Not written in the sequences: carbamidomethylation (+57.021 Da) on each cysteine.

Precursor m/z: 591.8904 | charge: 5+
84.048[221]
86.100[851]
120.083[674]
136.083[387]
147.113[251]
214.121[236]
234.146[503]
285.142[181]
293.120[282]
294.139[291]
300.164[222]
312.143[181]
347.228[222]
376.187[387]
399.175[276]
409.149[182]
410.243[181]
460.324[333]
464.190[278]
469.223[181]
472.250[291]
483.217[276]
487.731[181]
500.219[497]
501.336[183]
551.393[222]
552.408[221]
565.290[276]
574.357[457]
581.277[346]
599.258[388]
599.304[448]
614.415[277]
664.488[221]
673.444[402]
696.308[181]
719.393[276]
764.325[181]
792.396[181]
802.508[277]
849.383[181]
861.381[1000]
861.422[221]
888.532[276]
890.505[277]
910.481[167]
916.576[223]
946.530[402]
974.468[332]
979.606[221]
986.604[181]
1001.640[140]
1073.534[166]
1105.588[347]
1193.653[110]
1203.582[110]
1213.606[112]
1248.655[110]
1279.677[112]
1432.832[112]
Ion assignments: immonium L/I 86.100; immonium F 120.083; y1 147.113; y2 234.146; y3 347.228; int(FDL) 376.187; y4 460.324; b9++ 487.731; b5 500.219; y5 574.357; b6-H2O 581.277; b8 861.381; y8 888.532; b9 974.468; b10 1073.534; y10 1105.588
Proposed sequence: HSSSTVFDLVEEYENICGSQVNILSK
Confidence in the match: 0.90
PTMs: only the fixed ones
Error: +6.4 ppm
Matched intensity: 40%
Backbone bonds with an ion: 11 of 25
Protein match: Nuclear pore complex protein Nup107 (NUP107, P57740)
Location: 165-190
Neutral mass: 2954.416 Da
Order not fixed by the main ion series: H1-T5, V6-D8, E11-I16, C17-G18, S19-V21

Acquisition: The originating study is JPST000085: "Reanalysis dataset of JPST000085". Organism of origin: Homo sapiens. Experimental condition: strain: 585A1 induced pluripotent stem cell line; material: cells. Protein digestion was performed with trypsin. Instrument used: TripleTOF 5600.